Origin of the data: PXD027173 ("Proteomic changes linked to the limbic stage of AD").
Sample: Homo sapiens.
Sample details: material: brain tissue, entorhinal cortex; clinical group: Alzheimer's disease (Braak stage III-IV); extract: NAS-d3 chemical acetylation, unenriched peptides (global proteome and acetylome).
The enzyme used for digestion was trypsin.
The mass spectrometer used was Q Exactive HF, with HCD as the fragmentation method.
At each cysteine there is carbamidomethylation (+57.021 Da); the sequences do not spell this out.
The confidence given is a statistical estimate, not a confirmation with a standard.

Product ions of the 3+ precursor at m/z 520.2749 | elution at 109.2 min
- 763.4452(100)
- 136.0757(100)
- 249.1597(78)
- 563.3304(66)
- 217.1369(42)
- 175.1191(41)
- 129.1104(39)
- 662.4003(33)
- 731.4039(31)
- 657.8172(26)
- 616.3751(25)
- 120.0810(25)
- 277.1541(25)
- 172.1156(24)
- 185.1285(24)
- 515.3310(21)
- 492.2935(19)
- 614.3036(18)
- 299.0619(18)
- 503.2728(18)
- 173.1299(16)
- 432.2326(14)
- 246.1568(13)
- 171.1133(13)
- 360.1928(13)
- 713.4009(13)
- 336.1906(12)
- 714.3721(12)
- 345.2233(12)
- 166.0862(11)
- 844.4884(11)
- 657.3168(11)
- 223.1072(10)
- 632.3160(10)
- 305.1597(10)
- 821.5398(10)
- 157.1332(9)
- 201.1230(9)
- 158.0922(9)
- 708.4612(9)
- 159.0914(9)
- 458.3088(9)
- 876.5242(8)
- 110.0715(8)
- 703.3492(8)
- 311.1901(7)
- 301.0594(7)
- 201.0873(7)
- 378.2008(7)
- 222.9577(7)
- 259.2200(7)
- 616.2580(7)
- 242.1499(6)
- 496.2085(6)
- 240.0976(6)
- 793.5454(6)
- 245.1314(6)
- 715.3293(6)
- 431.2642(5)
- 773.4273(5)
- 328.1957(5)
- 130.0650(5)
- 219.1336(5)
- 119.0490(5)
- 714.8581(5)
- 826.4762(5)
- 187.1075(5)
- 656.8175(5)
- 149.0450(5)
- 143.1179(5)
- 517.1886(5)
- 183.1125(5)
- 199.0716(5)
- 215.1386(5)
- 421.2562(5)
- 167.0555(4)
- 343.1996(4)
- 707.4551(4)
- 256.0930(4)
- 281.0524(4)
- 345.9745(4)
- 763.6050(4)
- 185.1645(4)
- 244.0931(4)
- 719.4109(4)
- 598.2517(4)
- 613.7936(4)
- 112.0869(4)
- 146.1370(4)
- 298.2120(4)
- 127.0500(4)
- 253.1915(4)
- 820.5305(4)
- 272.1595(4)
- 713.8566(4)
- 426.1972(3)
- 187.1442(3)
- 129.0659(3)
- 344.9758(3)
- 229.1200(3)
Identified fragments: 175.1191 (y(1)) | 345.2233 (y(3)) | 458.3088 (y(4)) | 515.3310 (y(5)) | 616.3751 (y(6)) | 731.4039 (y(7)) | 844.4884 (y(8)) | 517.1886 (b(5)) | 616.2580 (b(6)) | 715.3293 (b(7)) | 158.0922 (y(1)-NH3) | 328.1957 (y(3)-NH3) | 713.4009 (y(7)-H2O) | 714.3721 (y(7)-NH3) | 826.4762 (y(8)-H2O) | 127.0500 (b(2)-H2O) | 256.0930 (b(3)-H2O) | 598.2517 (b(6)-H2O) | 112.0869 (imm R-NH3)
Likeliest peptide: GSEQDVVIDTGLGLR [0.99]
PTMs: none | Intensity explained: 17% | Bond coverage: 9 of 14 | Taxon: Homo sapiens | Precursor neutral mass: 1557.803 Da
Probable second peptide in the scan: YLTVAAVFR/2 at m/z 520.30, with 277.1541 (b(2)) | 378.2008 (b(3)) | 421.2562 (y(3)) | 492.2935 (y(4)) | 563.3304 (y(5)) | 662.4003 (y(6)) | 763.4452 (y(7)) | 876.5242 (y(8))